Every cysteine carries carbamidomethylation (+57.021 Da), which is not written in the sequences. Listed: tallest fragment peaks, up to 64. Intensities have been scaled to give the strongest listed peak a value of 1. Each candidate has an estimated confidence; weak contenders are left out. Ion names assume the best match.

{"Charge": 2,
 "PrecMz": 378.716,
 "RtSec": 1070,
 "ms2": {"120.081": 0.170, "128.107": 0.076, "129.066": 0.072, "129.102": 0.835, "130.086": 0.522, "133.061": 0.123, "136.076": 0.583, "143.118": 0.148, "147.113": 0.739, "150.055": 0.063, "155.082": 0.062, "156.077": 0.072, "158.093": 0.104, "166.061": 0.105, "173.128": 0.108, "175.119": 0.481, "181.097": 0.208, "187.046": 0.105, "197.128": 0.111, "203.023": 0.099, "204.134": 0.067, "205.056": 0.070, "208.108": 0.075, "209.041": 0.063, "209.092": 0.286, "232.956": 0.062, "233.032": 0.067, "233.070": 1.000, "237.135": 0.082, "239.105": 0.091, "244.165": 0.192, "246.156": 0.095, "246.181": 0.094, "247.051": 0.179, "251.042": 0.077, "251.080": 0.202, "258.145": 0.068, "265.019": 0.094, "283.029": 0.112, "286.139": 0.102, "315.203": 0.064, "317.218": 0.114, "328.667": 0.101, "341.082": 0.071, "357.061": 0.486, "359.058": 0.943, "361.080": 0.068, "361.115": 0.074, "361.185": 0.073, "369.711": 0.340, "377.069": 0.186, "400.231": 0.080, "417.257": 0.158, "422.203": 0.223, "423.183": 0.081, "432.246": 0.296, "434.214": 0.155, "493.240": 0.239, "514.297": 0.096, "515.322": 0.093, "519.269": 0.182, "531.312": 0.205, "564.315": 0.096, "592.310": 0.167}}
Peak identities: 147.113 y(1), 246.181 y(2), 317.218 y(3), 432.246 y(4), 531.312 y(5), 129.102 y(1)-H2O, 130.086 y(1)-NH3, 208.108 b(2)-H2O, 209.092 b(2)-NH3, 422.203 b(4)-H2O, 423.183 b(4)-NH3, 493.240 b(5)-H2O, 592.310 b(6)-H2O, 369.711 parent-H2O++, 286.139 internal-VDA
Ranked matches:
1) QPVDAVK, high
PTMs: none; Calculated mass: 755.4178 Da; Matched intensity: 35%; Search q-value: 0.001; Precursor neutral mass: 755.417 Da

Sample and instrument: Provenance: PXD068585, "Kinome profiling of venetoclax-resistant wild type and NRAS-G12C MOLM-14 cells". Species: Homo sapiens. Sample details: strain: MOLM-14; material: cells; genotype: NRAS G12C; extract: multiplexed kinase inhibitor bead enrichment. Proteins were subjected to digestion with trypsin. Data were collected with HCD fragmentation on Q Exactive HF.